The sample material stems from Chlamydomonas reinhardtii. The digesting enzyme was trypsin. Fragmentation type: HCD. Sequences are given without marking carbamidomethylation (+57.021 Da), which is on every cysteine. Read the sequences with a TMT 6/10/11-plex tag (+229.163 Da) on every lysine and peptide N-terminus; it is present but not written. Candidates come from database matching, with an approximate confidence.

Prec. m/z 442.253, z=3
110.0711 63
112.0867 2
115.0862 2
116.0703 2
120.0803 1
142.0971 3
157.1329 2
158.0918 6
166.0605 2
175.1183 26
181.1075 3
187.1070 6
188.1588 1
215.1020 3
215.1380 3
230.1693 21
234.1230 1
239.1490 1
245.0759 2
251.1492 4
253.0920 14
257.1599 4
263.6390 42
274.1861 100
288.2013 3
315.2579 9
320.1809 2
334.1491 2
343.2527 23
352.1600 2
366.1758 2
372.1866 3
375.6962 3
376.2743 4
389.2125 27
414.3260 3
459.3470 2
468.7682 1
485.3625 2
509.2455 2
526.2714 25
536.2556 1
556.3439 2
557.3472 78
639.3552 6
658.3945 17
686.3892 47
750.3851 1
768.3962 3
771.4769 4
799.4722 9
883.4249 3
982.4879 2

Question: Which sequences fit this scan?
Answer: LVDELHDVR
Confidence in the match: 99%
Alternatives: none found

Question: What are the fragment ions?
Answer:
175.1183  y1
274.1861  y2
389.2125  y3
526.2714  y4
263.6390  y4^2
639.3552  y5
320.1809  y5^2
768.3962  y6
883.4249  y7
982.4879  y8
343.2527  b1
557.3472  b3
686.3892  b4
799.4722  b5
468.7682  b6^2
158.0918  y1-NH3
257.1599  y2-NH3
372.1866  y3-NH3
509.2455  y4-NH3
750.3851  y6-H2O
375.6962  y6-H2O^2
315.2579  a1
414.3260  a2
658.3945  a4
771.4769  a5
187.1070  internal-VD-CO
215.1020  internal-VD
245.0759  internal-DE
251.1492  internal-LH
253.0920  internal-HD
352.1600  internal-HDV
366.1758  internal-LHD
110.0711  immonium H
112.0867  immonium R-NH3
230.1693  whole tag

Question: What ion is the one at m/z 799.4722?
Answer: The ion b5 accounts for m/z 799.4722: the first 5 residues (LVDEL), charge 1+.

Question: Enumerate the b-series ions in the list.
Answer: b1, b3, b4, b5 and b6.

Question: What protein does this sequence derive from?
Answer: Ion transport domain-containing protein (CHLRE_07g334300v5, A0A2K3DK55), residues 2652 to 2660.